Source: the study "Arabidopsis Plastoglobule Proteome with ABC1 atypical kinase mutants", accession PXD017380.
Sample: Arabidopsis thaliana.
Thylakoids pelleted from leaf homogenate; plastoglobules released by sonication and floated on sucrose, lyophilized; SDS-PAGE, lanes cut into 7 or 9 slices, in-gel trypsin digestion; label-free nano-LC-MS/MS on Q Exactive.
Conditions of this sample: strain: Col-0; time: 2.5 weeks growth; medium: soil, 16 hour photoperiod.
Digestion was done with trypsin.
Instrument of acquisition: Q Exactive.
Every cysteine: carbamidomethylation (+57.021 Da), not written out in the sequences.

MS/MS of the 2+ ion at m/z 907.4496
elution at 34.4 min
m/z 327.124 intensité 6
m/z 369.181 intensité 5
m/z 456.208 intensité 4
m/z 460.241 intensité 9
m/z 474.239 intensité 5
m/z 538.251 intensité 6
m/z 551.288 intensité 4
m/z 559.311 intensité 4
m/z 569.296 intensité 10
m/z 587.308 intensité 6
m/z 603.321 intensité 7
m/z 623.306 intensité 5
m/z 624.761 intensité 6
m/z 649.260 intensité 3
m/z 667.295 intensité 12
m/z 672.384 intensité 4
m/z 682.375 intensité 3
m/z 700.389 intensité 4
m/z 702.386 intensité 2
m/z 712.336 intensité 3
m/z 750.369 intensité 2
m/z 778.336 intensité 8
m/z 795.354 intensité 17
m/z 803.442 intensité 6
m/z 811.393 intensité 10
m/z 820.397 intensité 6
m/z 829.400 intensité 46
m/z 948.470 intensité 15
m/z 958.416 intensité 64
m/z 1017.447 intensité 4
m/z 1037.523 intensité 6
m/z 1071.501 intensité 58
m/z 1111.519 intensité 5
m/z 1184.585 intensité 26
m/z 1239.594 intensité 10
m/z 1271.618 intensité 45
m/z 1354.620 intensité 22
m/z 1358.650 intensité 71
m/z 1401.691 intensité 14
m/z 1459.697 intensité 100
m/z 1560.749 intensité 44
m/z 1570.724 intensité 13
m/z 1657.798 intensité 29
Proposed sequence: GVPTTSSLLYQEEFDK
Match confidence: confident
Lower-ranked matches: nothing close
Mods: none; Calculated monoisotopic mass: 1812.8782 Da; Share of listed intensity explained: 73%; Bonds covered: 11 of 15; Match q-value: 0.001; Neutral mass: 1812.885 Da; Cleavage: one end was not made by the enzyme
Fragment annotation: y4 at 538.251, internal-PTTSSL at 587.308, y5 at 667.295, y6 at 795.354, y14-H2O 2+ at 820.397, y14 2+ at 829.400, y7 at 958.416, y8 at 1071.501, y9 at 1184.585, y10 at 1271.618, y11 at 1358.650, y12 at 1459.697, y13 at 1560.749, y14 at 1657.798